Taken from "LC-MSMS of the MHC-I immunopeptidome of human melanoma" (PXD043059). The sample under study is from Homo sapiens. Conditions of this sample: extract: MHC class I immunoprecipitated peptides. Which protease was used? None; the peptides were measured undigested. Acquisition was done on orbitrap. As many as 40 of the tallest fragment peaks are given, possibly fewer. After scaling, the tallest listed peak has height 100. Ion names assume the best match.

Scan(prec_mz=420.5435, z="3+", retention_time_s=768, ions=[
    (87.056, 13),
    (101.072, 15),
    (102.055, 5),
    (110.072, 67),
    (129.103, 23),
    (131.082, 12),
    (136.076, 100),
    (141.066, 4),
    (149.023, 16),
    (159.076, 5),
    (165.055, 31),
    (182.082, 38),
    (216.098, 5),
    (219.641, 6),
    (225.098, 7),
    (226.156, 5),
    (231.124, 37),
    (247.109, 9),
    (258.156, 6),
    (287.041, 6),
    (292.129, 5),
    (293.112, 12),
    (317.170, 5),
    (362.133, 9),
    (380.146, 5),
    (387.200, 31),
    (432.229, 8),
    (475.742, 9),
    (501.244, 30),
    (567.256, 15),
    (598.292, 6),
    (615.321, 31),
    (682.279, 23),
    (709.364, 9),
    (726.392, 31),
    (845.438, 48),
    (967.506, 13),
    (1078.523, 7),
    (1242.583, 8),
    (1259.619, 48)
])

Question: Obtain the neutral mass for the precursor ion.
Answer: 1258.609 Da, obtained as 3 × (m/z − 1.00728).

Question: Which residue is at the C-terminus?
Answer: Residue: tyrosine (Y).

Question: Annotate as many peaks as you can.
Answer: 182.082 y1 +Y, 258.156 b2 +RT, 387.200 b3 +E, 501.244 b4 +N, 598.292 b5 +P, 726.392 b6 +K, 432.229 b7^2+ +H, 475.742 b8^2+ +S, 292.129 y2-18, 293.112 y2-17, 380.146 y3-17, 709.364 b6-17, 845.438 b7-18, 1259.619 precursor, 216.098 int(SQ), 225.098 int(HS), 226.156 int(PK), 87.056 immonium N, 101.072 immonium Q, 102.055 immonium E, 110.072 immonium H, 136.076 immonium Y

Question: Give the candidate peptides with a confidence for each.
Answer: RTENPKHSQY (confidence 99%)

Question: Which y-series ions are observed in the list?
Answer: y1.

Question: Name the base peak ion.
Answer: That peak, m/z 136.076, is immonium Y: the immonium ion of tyrosine.

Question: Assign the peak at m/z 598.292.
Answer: The peak at m/z 598.292 belongs to b5, i.e. the first 5 residues (RTENP), charge 1+.

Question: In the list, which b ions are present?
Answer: b2, b3, b4, b5, b6, b7 and b8.